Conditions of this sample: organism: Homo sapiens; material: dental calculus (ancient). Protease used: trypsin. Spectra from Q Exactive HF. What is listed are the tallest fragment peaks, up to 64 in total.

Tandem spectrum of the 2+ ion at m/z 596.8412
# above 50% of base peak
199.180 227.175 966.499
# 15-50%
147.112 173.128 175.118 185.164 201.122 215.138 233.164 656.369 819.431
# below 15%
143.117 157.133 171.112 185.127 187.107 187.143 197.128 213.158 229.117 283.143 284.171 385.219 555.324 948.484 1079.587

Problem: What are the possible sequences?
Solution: ILFYTGLTHK
Conf.: 0.99

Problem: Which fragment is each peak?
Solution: int GL-CO 143.117, y1+ 147.112, int GL 171.112, int LT-CO 187.143, int LT-H2O 197.128, a2+ 199.180, int LT 215.138, b2+ 227.175, y2+ 284.171, y3+ 385.219, y5+ 555.324, y6+ 656.369, y7+ 819.431, y8-H2O+ 948.484, y8+ 966.499, y9+ 1079.587

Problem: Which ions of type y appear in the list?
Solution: y1, y2, y3, y5, y6, y7, y8 and y9.

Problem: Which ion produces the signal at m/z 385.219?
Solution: It is y3+ at m/z 385.219: the last 3 residues (THK), charge 1+.